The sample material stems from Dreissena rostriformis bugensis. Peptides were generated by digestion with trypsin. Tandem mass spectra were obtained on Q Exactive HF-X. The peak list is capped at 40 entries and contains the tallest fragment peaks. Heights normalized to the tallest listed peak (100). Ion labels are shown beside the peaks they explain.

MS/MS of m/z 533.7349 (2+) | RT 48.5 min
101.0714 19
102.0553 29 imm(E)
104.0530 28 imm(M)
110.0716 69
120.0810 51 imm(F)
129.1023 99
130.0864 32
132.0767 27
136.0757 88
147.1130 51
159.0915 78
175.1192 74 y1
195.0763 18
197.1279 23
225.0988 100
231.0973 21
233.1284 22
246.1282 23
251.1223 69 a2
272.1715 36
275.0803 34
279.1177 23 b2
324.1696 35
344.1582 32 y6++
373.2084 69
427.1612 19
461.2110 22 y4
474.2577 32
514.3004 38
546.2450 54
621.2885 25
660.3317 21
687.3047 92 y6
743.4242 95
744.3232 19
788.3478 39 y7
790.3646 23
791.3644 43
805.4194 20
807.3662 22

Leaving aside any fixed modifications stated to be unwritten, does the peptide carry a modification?
No, none to report.

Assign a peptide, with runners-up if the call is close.
MFTPENGDR
Confidence in the match: high

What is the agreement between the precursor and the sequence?
The mass error is +0.3 ppm, as the calculated m/z is 533.7347.